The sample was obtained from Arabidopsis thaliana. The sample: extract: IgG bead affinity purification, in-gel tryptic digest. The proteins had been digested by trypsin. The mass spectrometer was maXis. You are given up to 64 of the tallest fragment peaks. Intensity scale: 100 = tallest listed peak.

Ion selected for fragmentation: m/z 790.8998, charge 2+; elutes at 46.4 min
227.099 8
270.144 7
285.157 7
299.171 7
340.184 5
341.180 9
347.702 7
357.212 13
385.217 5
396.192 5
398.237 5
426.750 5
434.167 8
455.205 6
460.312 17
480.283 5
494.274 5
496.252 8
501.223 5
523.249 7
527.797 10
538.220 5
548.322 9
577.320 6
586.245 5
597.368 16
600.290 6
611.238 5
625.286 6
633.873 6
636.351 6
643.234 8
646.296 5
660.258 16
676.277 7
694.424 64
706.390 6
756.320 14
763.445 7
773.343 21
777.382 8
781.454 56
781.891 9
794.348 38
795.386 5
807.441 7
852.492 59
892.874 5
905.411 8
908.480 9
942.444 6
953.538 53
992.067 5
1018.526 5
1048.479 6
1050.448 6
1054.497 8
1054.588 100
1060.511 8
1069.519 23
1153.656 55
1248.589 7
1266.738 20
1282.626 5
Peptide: QAVVNPEN(+0.98)TFFSVK
How sure: 0.50
Could also be: none
Peaks accounted for: b3 at 299.171, b4 at 398.237, y4 at 480.283, b5-H2O at 494.274, p-H2O²⁺ at 781.891, y9 at 1069.519, b11 at 1248.589, y11 at 1282.626